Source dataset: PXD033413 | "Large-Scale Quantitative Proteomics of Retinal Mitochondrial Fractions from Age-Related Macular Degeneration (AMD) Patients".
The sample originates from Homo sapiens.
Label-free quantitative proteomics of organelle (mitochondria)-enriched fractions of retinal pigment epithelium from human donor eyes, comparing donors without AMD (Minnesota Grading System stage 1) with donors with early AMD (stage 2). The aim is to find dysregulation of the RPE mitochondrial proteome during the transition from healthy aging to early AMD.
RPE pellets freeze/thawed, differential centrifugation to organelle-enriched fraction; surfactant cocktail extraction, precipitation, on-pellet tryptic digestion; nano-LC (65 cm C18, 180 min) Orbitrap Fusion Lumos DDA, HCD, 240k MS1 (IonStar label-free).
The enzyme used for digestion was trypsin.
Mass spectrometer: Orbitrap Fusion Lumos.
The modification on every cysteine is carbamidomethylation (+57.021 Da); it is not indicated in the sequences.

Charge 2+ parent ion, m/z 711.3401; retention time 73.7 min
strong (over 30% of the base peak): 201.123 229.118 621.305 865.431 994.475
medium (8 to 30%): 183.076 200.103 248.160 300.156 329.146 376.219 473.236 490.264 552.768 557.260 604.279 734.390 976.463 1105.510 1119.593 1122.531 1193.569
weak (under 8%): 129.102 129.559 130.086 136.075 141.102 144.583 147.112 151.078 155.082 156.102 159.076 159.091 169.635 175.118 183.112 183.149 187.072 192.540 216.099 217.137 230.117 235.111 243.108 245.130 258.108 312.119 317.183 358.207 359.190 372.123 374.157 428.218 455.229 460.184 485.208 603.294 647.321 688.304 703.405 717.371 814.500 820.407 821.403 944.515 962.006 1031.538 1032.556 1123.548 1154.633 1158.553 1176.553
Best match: DIAQEMLMNQTK
ID confidence: very strong
Modified residues: none
Monoisotopic mass: 1420.6690 Da
Share of listed intensity explained: 78%
Bonds covered: 10 of 11
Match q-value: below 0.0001
Order not shown by the fragments: D1-I2
Labelled peaks:
- 129.102: y1-H2O+
- 130.086: y1-NH3+
- 147.112: y1+
- 200.103: internal AQ
- 201.123: a2+
- 229.118: b2+
- 243.108: internal NQ
- 248.160: y2+
- 258.108: internal QE
- 300.156: b3+
- 329.146: internal AQE
- 358.207: y3-H2O+
- 359.190: y3-NH3+
- 376.219: y3+
- 428.218: b4+
- 460.184: internal AQEM
- 473.236: y4-NH3+
- 490.264: y4+
- 552.768: y9-H2O++
- 557.260: b5+
- 603.294: y5-H2O+
- 604.279: y5-NH3+
- 621.305: y5+
- 688.304: b6+
- 717.371: y6-NH3+
- 734.390: y6+
- 865.431: y7+
- 976.463: y8-H2O+
- 994.475: y8+
- 1105.510: y9-NH3+
- 1122.531: y9+
- 1176.553: y10-NH3+
- 1193.569: y10+